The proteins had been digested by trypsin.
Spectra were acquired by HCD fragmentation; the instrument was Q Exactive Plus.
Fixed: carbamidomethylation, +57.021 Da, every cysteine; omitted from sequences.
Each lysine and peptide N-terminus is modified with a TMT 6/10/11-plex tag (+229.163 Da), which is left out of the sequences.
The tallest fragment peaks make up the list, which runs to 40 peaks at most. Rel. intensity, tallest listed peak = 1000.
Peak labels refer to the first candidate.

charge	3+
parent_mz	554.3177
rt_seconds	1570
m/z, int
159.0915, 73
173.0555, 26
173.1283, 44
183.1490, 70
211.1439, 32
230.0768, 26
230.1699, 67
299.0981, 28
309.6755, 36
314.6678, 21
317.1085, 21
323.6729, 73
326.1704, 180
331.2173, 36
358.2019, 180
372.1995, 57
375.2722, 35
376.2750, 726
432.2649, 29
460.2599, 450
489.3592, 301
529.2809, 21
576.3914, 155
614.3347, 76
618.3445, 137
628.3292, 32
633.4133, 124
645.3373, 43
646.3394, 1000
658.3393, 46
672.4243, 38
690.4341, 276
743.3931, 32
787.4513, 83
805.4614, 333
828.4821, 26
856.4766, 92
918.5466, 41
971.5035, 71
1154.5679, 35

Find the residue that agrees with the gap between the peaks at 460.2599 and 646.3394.
Here the gap is 186.0795, a match for tryptophan (W) with its residue mass of 186.0793.

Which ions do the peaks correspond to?
376.2750 = y1 +K; 489.3592 = y2 +I; 576.3914 = y3 +S; 633.4133 = y4 +G; 690.4341 = y5 +G; 805.4614 = y6 +D; 918.5466 = y7 +L; 331.2173 = b1 +T; 460.2599 = b2 +E; 646.3394 = b3 +W; 743.3931 = b4 +P; 856.4766 = b5 +L; 971.5035 = b6 +D; 672.4243 = y5-H2O; 787.4513 = y6-H2O; 628.3292 = b3-H2O; 1154.5679 = b9-H2O; 432.2649 = a2; 618.3445 = a3; 828.4821 = a5; 173.0555 = internal DG; 183.1490 = internal PL-CO; 211.1439 = internal PL; 230.0768 = internal DGG; 317.1085 = internal DGGS; 326.1704 = internal PLD; 159.0915 = immonium W; 230.1699 = whole tag

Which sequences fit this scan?
#1 TEWPLDGGSIK, probability 90%

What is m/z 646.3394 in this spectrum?
The ion b3 gives the peak at m/z 646.3394; it corresponds to the first 3 residues (TEW), charge 1+.

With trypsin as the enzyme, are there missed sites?
Zero.

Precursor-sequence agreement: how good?
By calculation the m/z is 554.3152, which means an error of +4.5 ppm.